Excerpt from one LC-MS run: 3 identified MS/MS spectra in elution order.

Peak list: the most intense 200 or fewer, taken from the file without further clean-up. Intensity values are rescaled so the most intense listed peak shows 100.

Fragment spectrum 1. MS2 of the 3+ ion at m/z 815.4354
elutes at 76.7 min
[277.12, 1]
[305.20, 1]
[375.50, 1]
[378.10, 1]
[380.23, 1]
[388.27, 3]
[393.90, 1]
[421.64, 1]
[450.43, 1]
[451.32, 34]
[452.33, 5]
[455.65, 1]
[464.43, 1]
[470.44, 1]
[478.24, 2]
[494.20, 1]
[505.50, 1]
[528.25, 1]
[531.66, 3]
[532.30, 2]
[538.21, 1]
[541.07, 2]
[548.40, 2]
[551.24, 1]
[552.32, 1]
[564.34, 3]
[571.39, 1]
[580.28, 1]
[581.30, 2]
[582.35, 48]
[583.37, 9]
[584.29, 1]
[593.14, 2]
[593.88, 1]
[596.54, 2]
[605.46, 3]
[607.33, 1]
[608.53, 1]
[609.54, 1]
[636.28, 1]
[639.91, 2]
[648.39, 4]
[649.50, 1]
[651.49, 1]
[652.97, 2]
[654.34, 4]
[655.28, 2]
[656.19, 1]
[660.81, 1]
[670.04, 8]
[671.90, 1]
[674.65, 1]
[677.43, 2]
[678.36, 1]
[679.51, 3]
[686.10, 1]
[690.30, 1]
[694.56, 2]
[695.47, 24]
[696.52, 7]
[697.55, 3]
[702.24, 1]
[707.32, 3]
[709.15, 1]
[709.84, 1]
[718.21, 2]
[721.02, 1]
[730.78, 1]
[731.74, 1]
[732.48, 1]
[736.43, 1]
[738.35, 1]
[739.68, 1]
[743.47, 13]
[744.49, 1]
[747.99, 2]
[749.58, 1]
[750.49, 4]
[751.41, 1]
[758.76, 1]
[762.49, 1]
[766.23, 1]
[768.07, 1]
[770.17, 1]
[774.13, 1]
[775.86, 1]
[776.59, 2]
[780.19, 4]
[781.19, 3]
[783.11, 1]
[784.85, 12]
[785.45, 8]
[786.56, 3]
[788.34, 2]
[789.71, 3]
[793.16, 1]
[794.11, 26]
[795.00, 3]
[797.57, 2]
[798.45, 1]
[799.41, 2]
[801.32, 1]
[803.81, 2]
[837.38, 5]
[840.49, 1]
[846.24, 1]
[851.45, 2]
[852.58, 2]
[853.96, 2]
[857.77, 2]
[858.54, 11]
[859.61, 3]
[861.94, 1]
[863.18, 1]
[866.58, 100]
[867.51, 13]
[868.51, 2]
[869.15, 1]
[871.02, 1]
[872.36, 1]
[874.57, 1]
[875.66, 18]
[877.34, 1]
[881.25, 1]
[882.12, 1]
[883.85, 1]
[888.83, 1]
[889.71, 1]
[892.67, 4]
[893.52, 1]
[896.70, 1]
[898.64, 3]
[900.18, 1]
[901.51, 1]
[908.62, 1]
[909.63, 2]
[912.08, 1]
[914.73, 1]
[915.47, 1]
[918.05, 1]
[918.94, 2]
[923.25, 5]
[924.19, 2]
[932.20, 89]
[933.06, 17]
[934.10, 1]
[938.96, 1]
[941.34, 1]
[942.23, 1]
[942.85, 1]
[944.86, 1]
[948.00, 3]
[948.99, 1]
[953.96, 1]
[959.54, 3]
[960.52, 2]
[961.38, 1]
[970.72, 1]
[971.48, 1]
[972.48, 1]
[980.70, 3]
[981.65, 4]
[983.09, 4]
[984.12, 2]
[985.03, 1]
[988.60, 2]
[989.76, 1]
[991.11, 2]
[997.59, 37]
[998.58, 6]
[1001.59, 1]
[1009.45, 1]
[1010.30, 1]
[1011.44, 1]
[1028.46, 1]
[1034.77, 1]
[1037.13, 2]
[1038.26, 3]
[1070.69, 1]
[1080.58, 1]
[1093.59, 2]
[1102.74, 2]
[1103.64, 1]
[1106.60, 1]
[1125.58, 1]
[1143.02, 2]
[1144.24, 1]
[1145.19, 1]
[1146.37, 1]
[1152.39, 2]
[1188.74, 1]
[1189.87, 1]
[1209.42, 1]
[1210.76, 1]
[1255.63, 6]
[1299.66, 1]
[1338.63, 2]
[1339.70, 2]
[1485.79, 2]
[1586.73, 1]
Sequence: [TMTpro]-TSSVTAGTAEEFTYIMK[TMTpro]
Estimated probability: 99%
Competing matches: none in contention
Interpreted peaks: 451.32 y1, 582.35 y2, 695.47 y3, 858.54 y4, 959.54 y5, 679.51 b4, 851.45 b6, 605.46 b10^2, 670.04 b11^2, 743.47 b12^2, 794.11 b13^2, 875.66 b14^2, 932.20 b15^2, 997.59 b16^2, 564.34 y2-H2O, 784.85 b13-H2O^2, 866.58 b14-H2O^2, 452.33 y1 13C, 583.37 y2 13C, 696.52 y3 13C, 859.61 y4 13C, 960.52 y5 13C

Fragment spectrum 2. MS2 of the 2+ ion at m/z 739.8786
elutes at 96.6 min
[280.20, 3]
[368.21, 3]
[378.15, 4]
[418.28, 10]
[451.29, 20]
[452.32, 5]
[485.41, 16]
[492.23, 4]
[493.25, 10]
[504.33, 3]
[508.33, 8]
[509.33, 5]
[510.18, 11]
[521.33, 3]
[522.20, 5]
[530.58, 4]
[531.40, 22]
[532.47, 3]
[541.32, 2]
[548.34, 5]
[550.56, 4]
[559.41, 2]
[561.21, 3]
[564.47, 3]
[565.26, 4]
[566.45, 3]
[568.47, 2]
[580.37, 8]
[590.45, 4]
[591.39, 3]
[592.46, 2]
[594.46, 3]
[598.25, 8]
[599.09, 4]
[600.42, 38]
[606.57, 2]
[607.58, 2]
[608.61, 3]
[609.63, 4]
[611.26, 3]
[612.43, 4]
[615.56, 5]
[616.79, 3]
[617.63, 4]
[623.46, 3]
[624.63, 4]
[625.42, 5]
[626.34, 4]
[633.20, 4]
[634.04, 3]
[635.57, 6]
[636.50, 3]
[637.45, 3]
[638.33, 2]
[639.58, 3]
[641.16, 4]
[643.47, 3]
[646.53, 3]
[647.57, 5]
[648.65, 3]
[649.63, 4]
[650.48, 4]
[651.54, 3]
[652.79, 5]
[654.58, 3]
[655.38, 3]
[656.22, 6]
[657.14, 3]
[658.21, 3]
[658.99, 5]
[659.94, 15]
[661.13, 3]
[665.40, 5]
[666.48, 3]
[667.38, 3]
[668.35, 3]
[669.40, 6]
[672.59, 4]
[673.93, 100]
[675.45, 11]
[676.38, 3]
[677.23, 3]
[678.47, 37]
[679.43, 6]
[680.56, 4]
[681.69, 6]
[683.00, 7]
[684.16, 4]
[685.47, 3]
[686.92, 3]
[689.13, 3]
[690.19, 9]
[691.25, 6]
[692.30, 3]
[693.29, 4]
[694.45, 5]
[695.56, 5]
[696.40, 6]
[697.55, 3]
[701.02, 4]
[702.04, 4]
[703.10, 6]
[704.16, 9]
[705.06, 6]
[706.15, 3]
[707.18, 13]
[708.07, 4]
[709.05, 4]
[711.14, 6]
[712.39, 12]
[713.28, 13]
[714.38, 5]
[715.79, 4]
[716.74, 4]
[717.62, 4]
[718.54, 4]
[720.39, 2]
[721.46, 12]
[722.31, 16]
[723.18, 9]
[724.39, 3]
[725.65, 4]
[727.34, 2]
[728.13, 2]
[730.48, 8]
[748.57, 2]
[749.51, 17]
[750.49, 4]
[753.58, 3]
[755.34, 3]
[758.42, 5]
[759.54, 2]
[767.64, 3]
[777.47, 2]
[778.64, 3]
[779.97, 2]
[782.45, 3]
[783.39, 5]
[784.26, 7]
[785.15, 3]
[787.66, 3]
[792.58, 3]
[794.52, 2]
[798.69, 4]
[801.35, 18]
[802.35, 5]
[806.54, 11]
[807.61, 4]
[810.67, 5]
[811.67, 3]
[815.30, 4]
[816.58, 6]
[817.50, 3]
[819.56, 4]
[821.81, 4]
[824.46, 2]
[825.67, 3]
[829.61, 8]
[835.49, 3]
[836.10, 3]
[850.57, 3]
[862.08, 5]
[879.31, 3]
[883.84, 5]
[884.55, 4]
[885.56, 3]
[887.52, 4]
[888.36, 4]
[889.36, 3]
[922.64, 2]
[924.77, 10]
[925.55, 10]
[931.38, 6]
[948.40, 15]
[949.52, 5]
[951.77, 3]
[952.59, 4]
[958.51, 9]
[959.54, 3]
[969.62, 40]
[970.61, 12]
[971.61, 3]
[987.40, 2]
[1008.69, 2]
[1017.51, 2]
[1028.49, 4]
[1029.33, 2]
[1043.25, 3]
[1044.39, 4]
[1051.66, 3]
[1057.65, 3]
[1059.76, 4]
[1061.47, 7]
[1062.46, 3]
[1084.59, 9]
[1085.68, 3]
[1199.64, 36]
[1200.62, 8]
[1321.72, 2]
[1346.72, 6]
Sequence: [TMTpro]-LLFAGYDDFN
Estimated probability: 99%
Competing matches: none in contention
Interpreted peaks: 280.20 y2, 510.18 y4, 801.35 y7, 948.40 y8, 1061.47 y9, 418.28 b1, 531.40 b2, 678.47 b3, 749.51 b4, 806.54 b5, 969.62 b6, 1084.59 b7, 1199.64 b8, 1346.72 b9, 493.25 y4-NH3, 713.28 y6-NH3, 721.46 a4, 532.47 b2 13C, 679.43 b3 13C, 714.38 y6-NH3 13C, 750.49 b4 13C, 802.35 y7 13C, 807.61 b5 13C, 949.52 y8 13C, 970.61 b6 13C, 1062.46 y9 13C, 1085.68 b7 13C, 1200.62 b8 13C

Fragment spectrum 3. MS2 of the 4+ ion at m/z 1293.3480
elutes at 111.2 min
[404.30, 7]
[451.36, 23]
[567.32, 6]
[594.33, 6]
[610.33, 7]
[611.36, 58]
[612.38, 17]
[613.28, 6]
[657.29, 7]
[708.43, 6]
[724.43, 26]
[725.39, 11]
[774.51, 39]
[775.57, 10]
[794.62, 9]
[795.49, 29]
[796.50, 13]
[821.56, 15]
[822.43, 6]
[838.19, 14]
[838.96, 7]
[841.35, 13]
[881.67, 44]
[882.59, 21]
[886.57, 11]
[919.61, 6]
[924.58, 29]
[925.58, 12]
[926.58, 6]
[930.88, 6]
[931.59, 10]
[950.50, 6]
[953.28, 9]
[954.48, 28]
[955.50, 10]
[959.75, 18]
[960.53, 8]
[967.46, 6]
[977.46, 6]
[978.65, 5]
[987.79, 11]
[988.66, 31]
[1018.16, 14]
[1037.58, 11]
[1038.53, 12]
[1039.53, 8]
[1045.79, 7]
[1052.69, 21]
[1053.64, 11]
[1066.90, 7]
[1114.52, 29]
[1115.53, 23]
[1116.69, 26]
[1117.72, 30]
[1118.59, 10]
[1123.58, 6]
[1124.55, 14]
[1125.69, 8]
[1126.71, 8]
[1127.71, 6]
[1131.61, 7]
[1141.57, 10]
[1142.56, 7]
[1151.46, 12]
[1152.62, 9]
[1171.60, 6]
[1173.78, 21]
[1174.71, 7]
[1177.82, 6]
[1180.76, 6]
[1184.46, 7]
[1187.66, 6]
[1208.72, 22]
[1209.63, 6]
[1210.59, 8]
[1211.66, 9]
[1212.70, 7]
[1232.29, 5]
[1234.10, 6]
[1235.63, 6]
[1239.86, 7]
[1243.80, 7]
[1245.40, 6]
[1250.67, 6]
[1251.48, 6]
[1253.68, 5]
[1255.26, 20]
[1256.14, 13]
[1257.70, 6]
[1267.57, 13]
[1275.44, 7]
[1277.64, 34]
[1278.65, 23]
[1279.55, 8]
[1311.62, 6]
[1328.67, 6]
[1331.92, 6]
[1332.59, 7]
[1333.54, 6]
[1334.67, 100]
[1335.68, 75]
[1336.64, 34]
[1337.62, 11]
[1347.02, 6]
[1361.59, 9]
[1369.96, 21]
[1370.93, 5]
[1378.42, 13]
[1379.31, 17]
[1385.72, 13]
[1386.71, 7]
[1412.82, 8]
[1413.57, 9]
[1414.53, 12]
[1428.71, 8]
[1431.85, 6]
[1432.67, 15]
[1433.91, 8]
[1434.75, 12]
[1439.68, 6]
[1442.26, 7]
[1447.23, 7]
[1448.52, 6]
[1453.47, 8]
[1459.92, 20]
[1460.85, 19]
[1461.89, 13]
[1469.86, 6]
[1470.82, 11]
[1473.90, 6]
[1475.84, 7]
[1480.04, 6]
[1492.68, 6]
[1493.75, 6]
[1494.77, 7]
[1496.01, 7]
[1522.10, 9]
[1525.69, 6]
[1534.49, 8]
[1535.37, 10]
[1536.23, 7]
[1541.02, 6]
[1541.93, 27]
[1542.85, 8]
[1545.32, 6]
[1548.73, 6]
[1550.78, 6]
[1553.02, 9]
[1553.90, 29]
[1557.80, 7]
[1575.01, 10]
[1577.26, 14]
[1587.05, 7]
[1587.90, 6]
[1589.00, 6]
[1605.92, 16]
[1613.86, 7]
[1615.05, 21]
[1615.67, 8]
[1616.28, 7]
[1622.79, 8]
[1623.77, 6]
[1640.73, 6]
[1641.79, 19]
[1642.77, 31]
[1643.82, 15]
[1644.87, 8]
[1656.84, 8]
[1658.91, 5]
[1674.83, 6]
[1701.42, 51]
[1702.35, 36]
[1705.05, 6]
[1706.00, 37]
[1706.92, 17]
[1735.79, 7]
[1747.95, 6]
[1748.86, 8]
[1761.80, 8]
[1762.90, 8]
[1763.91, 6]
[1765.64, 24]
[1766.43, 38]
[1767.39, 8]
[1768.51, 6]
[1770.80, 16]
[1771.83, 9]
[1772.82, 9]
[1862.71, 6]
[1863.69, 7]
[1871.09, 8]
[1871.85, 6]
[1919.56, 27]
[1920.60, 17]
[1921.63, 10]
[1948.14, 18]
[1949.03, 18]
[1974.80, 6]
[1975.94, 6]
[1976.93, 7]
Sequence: [TMTpro]-VYGGC[Carbamidomethyl]LC[Carbamidomethyl]YGPPIEN[Deamidated]GFYYDMYLEEGGVSSNDFSSLEALC[Carbamidomethyl]K[TMTpro]
Estimated probability: 85%
Competing matches: none in contention
Interpreted peaks: 451.36 y1, 611.36 y2, 724.43 y3, 795.49 y4, 924.58 y5, 1037.58 y6, 1124.55 y7, 1211.66 y8, 1473.90 y10, 794.62 y11^2, 1674.83 y12, 1761.80 y13, 881.67 y13^2, 1052.69 y17^2, 1173.78 y19^2, 1255.26 y20^2, 1378.42 y22^2, 1459.92 y23^2, 1615.05 y25^2, 1765.64 y28^2, 404.30 b1, 567.32 b2, 841.35 b5, 954.48 b6, 1114.52 b7, 1277.64 b8, 1334.67 b9, 1641.79 b12, 1770.80 b13, 1534.49 b23^2, 594.33 y2-NH3, 1656.84 y12-H2O, 1605.92 y25-H2O^2, 612.38 y2 13C, 725.39 y3 13C, 796.50 y4 13C, 925.58 y5 13C, 955.50 b6 13C, 1115.53 b7 13C, 1125.69 y7 13C, 1212.70 y8 13C, 1278.65 b8 13C, 1335.68 b9 13C, 1762.90 y13 13C, 1771.83 b13 13C

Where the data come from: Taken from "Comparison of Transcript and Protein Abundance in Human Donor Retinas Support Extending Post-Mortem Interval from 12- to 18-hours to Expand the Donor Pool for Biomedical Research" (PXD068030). The sample comes from Homo sapiens. Conditions of this sample: material: retina (macular punch inferior to fovea); mixed in multiplex: post-mortem interval 12 h and 18 h, 7 donors; fraction: high pH fraction 27% acetonitrile. Enzyme: trypsin. Tandem mass spectra were obtained on Orbitrap Eclipse by means of CID fragmentation. The fragment scans are low resolution (about ±0.5 m/z).